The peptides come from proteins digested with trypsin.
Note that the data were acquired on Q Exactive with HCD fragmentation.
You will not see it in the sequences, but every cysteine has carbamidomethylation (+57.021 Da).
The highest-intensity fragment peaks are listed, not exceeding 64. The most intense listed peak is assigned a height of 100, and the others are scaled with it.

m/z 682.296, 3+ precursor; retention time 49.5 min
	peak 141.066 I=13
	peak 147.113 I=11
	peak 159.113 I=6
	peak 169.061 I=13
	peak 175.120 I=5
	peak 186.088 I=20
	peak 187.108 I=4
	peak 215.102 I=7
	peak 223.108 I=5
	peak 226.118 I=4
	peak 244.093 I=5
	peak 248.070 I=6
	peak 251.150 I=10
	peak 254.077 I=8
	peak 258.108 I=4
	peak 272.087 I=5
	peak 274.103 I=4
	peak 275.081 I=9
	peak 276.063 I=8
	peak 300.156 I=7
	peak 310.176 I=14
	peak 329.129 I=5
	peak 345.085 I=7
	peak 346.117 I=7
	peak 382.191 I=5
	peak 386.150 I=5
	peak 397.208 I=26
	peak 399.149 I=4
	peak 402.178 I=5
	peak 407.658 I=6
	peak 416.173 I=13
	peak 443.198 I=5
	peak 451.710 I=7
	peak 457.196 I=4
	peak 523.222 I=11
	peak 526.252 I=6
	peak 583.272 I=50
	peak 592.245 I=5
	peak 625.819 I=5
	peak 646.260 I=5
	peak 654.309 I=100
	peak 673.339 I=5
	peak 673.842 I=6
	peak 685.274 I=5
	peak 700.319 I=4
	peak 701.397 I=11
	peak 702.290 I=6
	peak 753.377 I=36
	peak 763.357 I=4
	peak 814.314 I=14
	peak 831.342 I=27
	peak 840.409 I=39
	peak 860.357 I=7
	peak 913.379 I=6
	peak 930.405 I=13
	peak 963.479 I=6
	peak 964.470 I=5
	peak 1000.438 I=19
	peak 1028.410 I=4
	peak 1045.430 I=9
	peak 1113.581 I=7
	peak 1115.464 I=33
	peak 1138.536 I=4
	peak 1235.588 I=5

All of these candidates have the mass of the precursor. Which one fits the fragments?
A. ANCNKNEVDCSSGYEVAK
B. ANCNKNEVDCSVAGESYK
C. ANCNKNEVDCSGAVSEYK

B, ANCNKNEVDCSVAGESYK.

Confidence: 99%
Interpreted peaks: y1+ 147.11; y2+ 310.18; y3+ 397.21; y4+ 526.25; y5+ 583.27; y6+ 654.31; y7+ 753.38; y8+ 840.41; y9+ 1000.44; y10+ 1115.46; b2+ 186.09; b3+ 346.12; b7+ 831.34; b7++ 416.17; b8+ 930.41; b9+ 1045.43; b9++ 523.22; b2-NH3+ 169.06; b6-NH3+ 685.27; b7-NH3+ 814.31; b7-NH3++ 407.66; b8-NH3+ 913.38; b8-NH3++ 457.20; b9-NH3+ 1028.41; internal-SV-CO 159.11; internal-SV 187.11; internal-VD 215.10; internal-NE 244.09; internal-CS 248.07; internal-AGE 258.11; internal-GES 274.10; internal-NC 275.08; internal-DC 276.06